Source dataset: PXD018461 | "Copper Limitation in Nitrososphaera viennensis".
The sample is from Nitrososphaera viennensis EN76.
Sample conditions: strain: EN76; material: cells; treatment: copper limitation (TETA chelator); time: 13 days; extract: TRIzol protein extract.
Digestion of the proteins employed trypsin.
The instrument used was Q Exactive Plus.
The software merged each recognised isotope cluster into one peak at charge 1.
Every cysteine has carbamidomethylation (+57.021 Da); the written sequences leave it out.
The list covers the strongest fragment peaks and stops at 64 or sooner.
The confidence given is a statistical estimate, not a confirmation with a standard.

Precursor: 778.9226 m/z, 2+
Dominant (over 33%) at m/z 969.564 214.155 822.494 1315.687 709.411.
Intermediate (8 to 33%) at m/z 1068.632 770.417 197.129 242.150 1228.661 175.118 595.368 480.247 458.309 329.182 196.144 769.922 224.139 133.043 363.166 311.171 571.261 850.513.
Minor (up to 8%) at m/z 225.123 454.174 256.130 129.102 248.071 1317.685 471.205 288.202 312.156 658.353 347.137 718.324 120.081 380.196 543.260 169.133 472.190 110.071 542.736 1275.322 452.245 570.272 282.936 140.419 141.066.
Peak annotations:
- 175.12: y1 +R
- 288.20: y2 +L
- 458.31: y4 +GL
- 595.37: y5 +H
- 709.41: y6 +N
- 822.49: y7 +I
- 969.56: y8 +F
- 1068.63: y9 +V
- 1228.66: y10 +C
- 1315.69: y11 +S
- 658.35: y11²⁺
- 242.15: b2 +QL
- 329.18: b3 +S
- 224.14: b2-H2O
- 225.12: b2-NH3
- 311.17: b3-H2O
- 312.16: b3-NH3
- 471.21: b4-H2O
- 472.19: b4-NH3
- 570.27: b5-H2O
- 718.32: b6-NH3
- 214.16: a2
- 769.92: parent-H2O²⁺
- 248.07: internal SC
- 347.14: internal SCV
- 110.07: immonium H
- 120.08: immonium F
- 133.04: immonium C(cam)
Top hit: QLSCVFINHGLLR
Reliability: 0.99
Error: +0.9 ppm
Intensity explained: 77%
Protein match: GMP synthase [glutamine-hydrolyzing] (guaA, A0A060HM86)